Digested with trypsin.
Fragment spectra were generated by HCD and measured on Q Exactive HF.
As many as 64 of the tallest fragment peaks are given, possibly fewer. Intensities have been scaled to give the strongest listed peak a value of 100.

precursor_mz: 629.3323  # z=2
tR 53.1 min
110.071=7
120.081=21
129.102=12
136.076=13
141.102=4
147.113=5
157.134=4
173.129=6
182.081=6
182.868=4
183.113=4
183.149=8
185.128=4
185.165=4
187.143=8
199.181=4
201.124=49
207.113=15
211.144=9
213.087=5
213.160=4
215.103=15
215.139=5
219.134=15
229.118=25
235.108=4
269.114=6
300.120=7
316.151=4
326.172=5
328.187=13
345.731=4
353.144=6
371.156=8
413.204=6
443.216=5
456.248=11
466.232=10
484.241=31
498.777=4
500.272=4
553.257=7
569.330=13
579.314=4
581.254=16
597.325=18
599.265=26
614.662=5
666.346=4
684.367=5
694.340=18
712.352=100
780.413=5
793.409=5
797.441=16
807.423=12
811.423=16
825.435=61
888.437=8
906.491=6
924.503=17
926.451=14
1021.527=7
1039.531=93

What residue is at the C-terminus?
Serine, i.e. S.

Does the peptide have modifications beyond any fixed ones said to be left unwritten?
Nope.

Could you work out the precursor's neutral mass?
1256.650 Da = 2 × (m/z − 1.00728).

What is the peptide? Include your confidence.
LPDSALDLVDIS
Chance of being right: 98%

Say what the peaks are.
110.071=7 ?
120.081=21 ?
129.102=12 ?
136.076=13 ?
141.102=4 ?
147.113=5 ?
157.134=4 int. AL-CO
173.129=6 ?
182.081=6 ?
182.868=4 ?
183.113=4 ?
183.149=8 a2
185.128=4 int. AL
185.165=4 int. LV-CO
187.143=8 ?
199.181=4 ?
201.124=49 y2-H2O
207.113=15 ?
211.144=9 b2
213.087=5 int. PD
213.160=4 int. LV
215.103=15 int. VD
215.139=5 ?
219.134=15 y2
229.118=25 int. LD
235.108=4 ?
269.114=6 ?
300.120=7 int. PDS
316.151=4 y3-H2O
326.172=5 b3
328.187=13 int. DLV
345.731=4 ?
353.144=6 ?
371.156=8 int. PDSA
413.204=6 b4
443.216=5 int. DLVD
456.248=11 a5
466.232=10 b5-H2O
484.241=31 b5
498.777=4 ?
500.272=4 ?
553.257=7 ?
569.330=13 a6
579.314=4 b6-H2O
581.254=16 ?
597.325=18 b6
599.265=26 int. PDSALD
614.662=5 ?
666.346=4 ?
684.367=5 ?
694.340=18 b7-H2O
712.352=100 b7
780.413=5 ?
793.409=5 ?
797.441=16 a8
807.423=12 b8-H2O
811.423=16 ?
825.435=61 b8
888.437=8 ?
906.491=6 b9-H2O
924.503=17 b9
926.451=14 ?
1021.527=7 b10-H2O
1039.531=93 b10